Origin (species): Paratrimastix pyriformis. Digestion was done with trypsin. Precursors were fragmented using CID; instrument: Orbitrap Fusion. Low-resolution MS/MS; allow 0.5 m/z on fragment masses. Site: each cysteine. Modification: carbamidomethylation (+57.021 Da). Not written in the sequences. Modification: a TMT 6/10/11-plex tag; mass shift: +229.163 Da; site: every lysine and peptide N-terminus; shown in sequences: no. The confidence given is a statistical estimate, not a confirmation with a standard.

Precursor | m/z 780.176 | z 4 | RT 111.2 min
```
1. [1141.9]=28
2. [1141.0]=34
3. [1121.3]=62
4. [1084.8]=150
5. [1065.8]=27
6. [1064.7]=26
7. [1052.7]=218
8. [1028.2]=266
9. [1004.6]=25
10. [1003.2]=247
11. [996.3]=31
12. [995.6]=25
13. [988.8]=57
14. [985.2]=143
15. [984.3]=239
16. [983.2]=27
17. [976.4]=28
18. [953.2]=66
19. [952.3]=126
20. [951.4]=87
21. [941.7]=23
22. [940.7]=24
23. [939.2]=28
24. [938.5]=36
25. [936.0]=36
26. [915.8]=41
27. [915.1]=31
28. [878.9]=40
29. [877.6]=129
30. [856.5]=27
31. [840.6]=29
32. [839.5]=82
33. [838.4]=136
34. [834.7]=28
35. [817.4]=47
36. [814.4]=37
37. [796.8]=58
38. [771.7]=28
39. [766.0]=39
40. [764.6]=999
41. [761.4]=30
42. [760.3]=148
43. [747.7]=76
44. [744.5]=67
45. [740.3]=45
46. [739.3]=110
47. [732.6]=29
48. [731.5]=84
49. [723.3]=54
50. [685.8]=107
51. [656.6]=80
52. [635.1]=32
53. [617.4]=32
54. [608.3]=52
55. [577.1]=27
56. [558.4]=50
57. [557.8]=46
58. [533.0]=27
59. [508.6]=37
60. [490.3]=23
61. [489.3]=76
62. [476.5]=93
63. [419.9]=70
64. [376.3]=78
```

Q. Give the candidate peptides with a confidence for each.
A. TYNMVIISPILERDEVHM[Oxidation]NQIK [99%]

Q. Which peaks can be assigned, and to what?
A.
m/z 376.3: y1 +K
m/z 489.3: y2 +I
m/z 617.4: y3 +Q
m/z 731.5: y4 +N
m/z 984.3: y14(2+)
m/z 656.6: y14(3+)
m/z 608.3: b3 +TYN
m/z 739.3: b4 +M
m/z 838.4: b5 +V
m/z 951.4: b6 +I
m/z 1064.7: b7 +I
m/z 490.3: y2 iso1
m/z 732.6: y4 iso1
m/z 740.3: b4 iso1
m/z 839.5: b5 iso1

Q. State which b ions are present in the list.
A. b3, b4, b5, b6 and b7.

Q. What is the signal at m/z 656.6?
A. The ion observed at m/z 656.6 is y14(3+). It represents the last 14 residues (PILERDEVHMNQIK), charge 3+.